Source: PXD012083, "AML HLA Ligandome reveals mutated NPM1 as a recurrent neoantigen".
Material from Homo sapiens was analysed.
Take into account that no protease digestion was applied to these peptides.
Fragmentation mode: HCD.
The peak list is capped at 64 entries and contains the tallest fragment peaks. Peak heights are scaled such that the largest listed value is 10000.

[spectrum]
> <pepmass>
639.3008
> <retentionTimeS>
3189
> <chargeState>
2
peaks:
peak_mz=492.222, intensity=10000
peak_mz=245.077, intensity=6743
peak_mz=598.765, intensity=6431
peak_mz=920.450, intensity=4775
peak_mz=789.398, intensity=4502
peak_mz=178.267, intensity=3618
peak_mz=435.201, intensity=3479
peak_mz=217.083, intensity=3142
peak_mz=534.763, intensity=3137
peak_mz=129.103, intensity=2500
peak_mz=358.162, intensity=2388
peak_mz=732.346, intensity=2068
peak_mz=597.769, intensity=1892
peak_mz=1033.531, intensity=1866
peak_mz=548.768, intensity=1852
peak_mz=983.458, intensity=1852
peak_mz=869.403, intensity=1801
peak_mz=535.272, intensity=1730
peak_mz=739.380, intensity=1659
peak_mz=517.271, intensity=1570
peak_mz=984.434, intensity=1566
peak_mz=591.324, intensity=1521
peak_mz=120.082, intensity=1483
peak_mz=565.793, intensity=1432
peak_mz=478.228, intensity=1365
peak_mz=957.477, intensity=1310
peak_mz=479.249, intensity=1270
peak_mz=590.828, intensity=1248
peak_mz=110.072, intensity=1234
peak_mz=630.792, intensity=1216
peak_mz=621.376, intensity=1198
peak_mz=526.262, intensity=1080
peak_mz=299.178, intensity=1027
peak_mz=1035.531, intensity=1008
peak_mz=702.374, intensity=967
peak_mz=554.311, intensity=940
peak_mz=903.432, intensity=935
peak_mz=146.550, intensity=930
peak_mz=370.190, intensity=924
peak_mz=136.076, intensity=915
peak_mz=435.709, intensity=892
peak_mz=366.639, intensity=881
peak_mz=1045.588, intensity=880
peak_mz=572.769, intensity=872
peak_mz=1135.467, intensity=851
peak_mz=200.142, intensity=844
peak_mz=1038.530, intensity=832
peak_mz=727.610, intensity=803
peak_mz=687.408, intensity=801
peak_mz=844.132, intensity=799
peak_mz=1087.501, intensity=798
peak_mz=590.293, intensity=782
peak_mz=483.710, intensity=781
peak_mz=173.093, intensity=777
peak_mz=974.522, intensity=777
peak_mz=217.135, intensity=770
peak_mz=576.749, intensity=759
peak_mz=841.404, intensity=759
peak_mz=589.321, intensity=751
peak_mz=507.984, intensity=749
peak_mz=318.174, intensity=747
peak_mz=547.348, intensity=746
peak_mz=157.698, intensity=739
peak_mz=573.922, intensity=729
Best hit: DELMSRHNIY
ID confidence: very high
Modified residues: none | Formula: C54H84N16O18S | Calculated monoisotopic mass: 1276.5870 Da | Precursor error: +0.0 ppm | Cleavages seen: 8 of 9 | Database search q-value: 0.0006 | Source protein: 5-aminolevulinate synthase, non-specific, mitochondrial (ALAS1, P13196) | Protein's organism: Homo sapiens | Precursor neutral mass: 1276.587 Da | Order not shown by the fragments: D1-E2
Annotated peaks:
* 110.072 = Imm-H
* 136.076 = Imm-Y
* 217.083 = a2
* 245.077 = b2
* 358.162 = b3
* 435.201 = b7(2+)
* 483.710 = b8-17(2+)
* 492.222 = b8(2+)
* 517.271 = y8(2+)
* 548.768 = b9(2+)
* 630.792 = prec-17(2+)
* 702.374 = y5
* 732.346 = b6
* 789.398 = y6
* 841.404 = a7
* 869.403 = b7
* 903.432 = y7-17
* 920.450 = y7
* 983.458 = b8
* 1033.531 = y8